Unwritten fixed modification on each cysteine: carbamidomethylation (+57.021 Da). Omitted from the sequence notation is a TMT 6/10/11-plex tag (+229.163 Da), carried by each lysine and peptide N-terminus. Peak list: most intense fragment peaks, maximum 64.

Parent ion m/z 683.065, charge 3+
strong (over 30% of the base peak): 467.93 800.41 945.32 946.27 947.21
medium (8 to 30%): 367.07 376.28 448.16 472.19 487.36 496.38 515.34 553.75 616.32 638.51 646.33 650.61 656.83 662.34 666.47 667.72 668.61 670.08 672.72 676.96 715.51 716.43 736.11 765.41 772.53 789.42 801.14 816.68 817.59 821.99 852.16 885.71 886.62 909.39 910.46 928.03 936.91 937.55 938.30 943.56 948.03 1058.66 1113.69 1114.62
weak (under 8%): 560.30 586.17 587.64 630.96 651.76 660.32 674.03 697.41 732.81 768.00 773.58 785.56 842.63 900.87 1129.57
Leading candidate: DAVTVGLLDKETATR
Confidence in the match: secure
Elemental formula: C83[13C]8H157N21[15N]2O29
Matched intensity: 33%
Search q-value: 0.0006
Protein match: Microtubule-actin cross-linking factor 1, isoforms 1/2/3/4/5 (MACF1, Q9UPN3)
Residues: 2391-2405
Observed mass: 2046.173 Da
Residues whose order the peaks leave open: L8-D9, T12-A13, T14-R15
Annotation: y4 = 448.16 | y6++ = 467.93 | y9++ = 638.51 | y11++ = 716.43 | y13++ = 816.68 | y14++ = 852.16 | b3 = 515.34 | b4 = 616.32 | b5 = 715.51 | b6 = 772.53 | b7 = 885.71 | b9 = 1113.69 | b10++ = 736.11 | b11++ = 800.41 | b13++ = 886.62 | y5-NH3 = 560.30 | b5-H2O = 697.41 | a3 = 487.36 | b6 13C = 773.58 | b9 13C = 1114.62

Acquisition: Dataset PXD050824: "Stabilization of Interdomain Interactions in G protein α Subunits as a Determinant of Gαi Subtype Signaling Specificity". Sample organism: Homo sapiens. Protease: trypsin. The instrument was Orbitrap Fusion, and the fragmentation method was CID. MS2 resolution: low (0.5 m/z tolerance).